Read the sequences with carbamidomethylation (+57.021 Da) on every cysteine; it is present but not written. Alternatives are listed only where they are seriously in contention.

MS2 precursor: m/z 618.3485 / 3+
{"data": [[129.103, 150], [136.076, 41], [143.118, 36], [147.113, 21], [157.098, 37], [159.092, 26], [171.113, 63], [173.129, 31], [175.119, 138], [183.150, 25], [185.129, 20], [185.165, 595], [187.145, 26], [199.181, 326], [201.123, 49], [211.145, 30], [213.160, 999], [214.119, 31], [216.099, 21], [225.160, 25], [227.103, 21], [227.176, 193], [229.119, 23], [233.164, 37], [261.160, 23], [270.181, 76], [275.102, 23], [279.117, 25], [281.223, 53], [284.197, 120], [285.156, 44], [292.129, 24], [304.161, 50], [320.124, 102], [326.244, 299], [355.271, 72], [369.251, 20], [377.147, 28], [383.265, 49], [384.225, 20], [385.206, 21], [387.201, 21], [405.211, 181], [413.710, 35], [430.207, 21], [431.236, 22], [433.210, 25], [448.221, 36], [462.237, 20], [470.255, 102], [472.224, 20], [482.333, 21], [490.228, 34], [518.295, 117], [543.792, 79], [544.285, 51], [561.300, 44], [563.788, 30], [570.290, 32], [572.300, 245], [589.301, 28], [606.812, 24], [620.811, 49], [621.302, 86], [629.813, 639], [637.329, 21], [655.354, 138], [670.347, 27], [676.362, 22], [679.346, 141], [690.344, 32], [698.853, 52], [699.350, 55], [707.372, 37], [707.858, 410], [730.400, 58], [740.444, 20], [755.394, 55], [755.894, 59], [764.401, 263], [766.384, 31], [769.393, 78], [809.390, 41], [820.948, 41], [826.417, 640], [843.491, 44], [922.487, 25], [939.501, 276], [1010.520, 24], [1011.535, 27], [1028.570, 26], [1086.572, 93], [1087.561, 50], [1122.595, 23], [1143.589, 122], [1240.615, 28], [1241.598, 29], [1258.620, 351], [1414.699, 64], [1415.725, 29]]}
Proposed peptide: VNAVLISQGQLIWQQR
Certainty: 90%
PTMs: none | Elemental formula: C83H137N25O23 | Bonds covered: 8 of 15 | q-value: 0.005 | From protein: Outer membrane protein assembly factor BamB (bamB, A0A6L9JJL6) | Residues: 214-229 | Organism: Photorhabdus laumondii | Measured neutral mass: 1852.024 Da | Order not fixed by the main ion series: V1-N2, L5-Q8, G9-Q10, I12-W13
Matched peaks: 175.119 (y1), 431.236 (y3), 730.400 (y5), 843.491 (y6), 1028.570 (y8), 214.119 (b2), 285.156 (b3), 384.225 (b4), 1011.535 (y8-17), 159.092 (imm. W)
Further peaks fit a co-eluting peptide: VLILGVNGFIGNHLTER/3 at m/z 618.02, with 213.160 (b2), 304.161 (y2), 326.244 (b3), 405.211 (y3), 518.295 (y4), 655.354 (y5), 769.393 (y6), 826.417 (y7), 939.501 (y8), 1086.572 (y9), 1143.589 (y10)

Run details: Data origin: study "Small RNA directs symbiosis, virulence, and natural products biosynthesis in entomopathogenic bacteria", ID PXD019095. Organism of origin: Photorhabdus laumondii. Proteolysis: trypsin. Mass spectrometer: Q Exactive.